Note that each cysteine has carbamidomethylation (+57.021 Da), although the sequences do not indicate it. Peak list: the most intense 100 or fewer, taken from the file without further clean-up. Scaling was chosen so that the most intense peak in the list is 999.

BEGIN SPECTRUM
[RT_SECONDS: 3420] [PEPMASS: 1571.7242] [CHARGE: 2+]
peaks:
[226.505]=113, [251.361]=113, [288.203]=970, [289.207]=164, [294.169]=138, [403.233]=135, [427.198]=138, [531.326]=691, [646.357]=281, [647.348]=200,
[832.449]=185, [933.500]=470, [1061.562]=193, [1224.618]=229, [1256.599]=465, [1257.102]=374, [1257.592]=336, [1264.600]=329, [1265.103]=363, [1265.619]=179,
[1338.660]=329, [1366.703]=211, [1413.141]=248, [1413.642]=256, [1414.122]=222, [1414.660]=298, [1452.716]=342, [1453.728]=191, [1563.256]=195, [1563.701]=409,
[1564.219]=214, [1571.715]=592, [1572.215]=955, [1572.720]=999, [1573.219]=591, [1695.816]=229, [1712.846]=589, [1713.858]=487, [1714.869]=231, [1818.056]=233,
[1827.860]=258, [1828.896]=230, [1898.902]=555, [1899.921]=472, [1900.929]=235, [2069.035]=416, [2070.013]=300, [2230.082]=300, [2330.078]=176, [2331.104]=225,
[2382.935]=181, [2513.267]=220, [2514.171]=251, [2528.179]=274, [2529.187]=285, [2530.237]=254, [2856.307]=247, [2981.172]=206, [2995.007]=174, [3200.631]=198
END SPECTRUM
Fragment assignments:
y(2) 288.203
y(2)+i 289.207
y(3) 403.233
y(4) 531.326
y(5) 646.357
y(7) 832.449
y(8) 933.500
y(9) 1061.562
y(10) 1224.618
y(22)^2 1264.600
y(22)^2+i 1265.103
y(11) 1338.660
y(12) 1452.716
y(12)+i 1453.728
precursor^2 1571.715
precursor^2+i 1572.215
precursor^2+2i 1572.720
precursor^2+3i 1573.219
y(14)-NH3 1695.816
y(14) 1712.846
y(14)+i 1713.858
y(14)+2i 1714.869
y(15) 1827.860
y(16) 1898.902
y(16)+i 1899.921
y(16)+2i 1900.929
y(18) 2069.035
y(20) 2330.078
y(22) 2528.179
y(22)+i 2529.187
Candidate peptides:
- FGSYCPTTCGIADFLNNYQTSVDKDLR, probability 99%
Molecular formula: C136H204N36O46S2; Explained intensity: 63%; Backbone bonds with an ion: 16 of 26; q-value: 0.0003; Taxon: Bos taurus; Observed mass: 3141.434 Da; Stretches of unproven order: F1-C5, P6-T7, T8-C9, G10-I11, F14-L15, S21-V22, L26-R27

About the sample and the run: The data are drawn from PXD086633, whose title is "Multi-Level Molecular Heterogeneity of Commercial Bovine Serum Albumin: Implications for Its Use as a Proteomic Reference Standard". The material is from Bos taurus. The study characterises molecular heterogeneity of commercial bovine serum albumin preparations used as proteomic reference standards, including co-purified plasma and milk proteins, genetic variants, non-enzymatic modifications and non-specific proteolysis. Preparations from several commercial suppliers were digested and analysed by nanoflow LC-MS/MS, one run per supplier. Experimental condition: material: commercial serum albumin preparation; commercial source: Merck-Sigma; extract: reduced, carbamidomethylated, trypsin digest. For digestion, trypsin was used. Measured on Q Exactive (HCD).